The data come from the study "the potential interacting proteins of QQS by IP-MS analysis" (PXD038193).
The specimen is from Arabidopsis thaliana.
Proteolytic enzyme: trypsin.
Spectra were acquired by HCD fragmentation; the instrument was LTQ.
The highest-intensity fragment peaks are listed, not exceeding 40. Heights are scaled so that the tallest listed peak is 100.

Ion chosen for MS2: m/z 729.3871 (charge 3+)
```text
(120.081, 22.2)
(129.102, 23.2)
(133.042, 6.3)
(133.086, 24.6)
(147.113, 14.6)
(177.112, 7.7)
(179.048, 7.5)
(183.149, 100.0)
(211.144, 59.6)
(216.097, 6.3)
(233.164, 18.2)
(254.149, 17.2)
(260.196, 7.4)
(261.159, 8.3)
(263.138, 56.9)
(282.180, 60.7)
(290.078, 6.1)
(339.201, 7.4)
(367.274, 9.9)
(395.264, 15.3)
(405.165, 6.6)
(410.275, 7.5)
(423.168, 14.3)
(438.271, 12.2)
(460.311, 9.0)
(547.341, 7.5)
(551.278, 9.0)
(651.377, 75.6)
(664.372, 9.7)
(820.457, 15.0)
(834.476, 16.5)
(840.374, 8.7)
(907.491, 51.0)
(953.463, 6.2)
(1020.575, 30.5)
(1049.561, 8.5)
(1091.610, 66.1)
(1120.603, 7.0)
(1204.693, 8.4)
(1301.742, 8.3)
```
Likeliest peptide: LFESYAEILASQGLLTTAMK
Probability: 0.90
Modified residues: none; Precursor mass error: +2.5 ppm; Matched intensity: 18%; Cleavages seen: 9 of 19; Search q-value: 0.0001
Peak assignments: [(129.102, "y1-H2O"), (120.081, "imm F"), (233.164, "a2"), (834.476, "y8"), (147.113, "y1"), (664.372, "y6"), (551.278, "y5"), (840.374, "b7"), (1049.561, "y10"), (261.159, "b2"), (1120.603, "y11"), (953.463, "b8")]
Probably mixed in: GVPIAISC[+57.0215]LSSLLK, charge 2, m/z 729.42; its peaks: b3 254.149, y2 260.196, b5 438.271, y4 460.311, y5 547.341, y7 820.457, y8 907.491, y9 1020.575, y10 1091.610, y11 1204.693, y12 1301.742